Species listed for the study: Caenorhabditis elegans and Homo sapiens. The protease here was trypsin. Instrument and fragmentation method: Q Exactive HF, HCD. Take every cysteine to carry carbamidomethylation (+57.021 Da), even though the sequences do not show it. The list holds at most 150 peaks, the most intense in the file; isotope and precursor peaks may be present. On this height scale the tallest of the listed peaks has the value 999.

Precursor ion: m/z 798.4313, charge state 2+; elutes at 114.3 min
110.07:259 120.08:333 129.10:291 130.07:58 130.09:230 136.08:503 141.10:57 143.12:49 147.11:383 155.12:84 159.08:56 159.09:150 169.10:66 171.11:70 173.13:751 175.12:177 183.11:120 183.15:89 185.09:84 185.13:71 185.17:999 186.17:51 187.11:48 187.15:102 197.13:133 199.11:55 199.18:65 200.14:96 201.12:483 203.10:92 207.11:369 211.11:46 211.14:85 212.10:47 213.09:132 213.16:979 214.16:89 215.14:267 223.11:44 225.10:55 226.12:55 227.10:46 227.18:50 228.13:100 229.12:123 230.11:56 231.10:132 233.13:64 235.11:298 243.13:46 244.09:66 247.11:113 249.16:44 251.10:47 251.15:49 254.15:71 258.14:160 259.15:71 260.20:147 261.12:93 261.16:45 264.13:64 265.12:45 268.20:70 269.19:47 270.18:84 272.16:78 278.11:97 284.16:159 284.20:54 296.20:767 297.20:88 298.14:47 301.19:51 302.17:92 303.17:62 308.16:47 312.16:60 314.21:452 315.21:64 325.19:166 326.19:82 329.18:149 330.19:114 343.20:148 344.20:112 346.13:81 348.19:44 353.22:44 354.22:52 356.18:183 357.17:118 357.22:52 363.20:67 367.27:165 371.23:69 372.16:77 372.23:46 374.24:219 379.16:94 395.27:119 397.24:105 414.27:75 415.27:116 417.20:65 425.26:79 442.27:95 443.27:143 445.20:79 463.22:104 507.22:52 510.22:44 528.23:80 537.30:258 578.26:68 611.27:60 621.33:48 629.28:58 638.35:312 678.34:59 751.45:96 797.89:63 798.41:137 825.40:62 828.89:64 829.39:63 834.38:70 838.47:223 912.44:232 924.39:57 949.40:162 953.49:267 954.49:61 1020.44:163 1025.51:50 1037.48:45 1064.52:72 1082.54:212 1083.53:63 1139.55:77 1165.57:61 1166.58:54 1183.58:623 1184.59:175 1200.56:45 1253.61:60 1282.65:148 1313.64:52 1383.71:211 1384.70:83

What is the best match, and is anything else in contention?
VLTVTEDSLTYNIK
Certainty: 99%

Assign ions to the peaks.
147.11,y1
260.20,y2
374.24,y3
537.30,y4
638.35,y5
838.47,y7
953.49,y8
1082.54,y9
1183.58,y10
1282.65,y11
1383.71,y12
213.16,b2
314.21,b3
129.10,y1-18
130.09,y1-17
621.33,y5-17
1064.52,y9-18
1165.57,y10-18
296.20,b3-18
395.27,b4-18
185.17,a2
173.13,TV-28 internal
183.11,TV-18 internal
187.15,LT-28 internal
197.13,LT-18 internal
200.14,NI-28 internal
201.12,TV internal
203.10,TE-28 internal
213.09,TE-18 internal
215.14,LT internal
228.13,NI internal
231.10,TE internal
247.11,TY-18 internal
265.12,TY internal
278.11,YN internal
284.16,TVT-18 internal
302.17,TVT internal
346.13,TED internal
379.16,TYN internal
417.20,DSLT internal
136.08,imm(Y)
186.17,a2 13C
214.16,b2 13C
297.20,b3-18 13C
315.21,b3 13C
954.49,y8 13C
1083.53,y9 13C
1166.58,y10-18 13C
1184.59,y10 13C
1384.70,y12 13C